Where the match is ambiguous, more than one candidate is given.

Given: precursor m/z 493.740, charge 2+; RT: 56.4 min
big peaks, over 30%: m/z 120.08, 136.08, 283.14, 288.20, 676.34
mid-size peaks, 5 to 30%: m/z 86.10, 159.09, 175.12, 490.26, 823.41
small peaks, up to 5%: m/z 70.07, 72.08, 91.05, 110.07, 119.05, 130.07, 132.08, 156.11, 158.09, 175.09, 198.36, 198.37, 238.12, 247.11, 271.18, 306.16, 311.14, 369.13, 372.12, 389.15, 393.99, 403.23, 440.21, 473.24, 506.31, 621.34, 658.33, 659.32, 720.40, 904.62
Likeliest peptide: YFWSDIR - near certain, 99%
Modified residues: none
Theoretical neutral mass: 985.4658 Da
Backbone bonds with an ion: 6 of 6
Neutral mass: 985.465 Da
Order taken from the database: none
Annotated peaks: {"86.10": "imm L/I", "120.08": "imm F", "136.08": "imm Y", "158.09": "y1-NH3", "159.09": "imm W", "175.12": "y1", "271.18": "y2-NH3", "283.14": "a2", "288.20": "y2", "311.14": "b2", "389.15": "int WSD", "403.23": "y3", "473.24": "y4-NH3", "490.26": "y4", "658.33": "y5-H2O", "659.32": "y5-NH3", "676.34": "y5", "823.41": "y6"}

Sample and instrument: The sample was obtained from Schistosoma mansoni. Conditions of this sample: material: esophageal fragment; time: adult, 45 days after mouse infection. The digest was prepared with trypsin.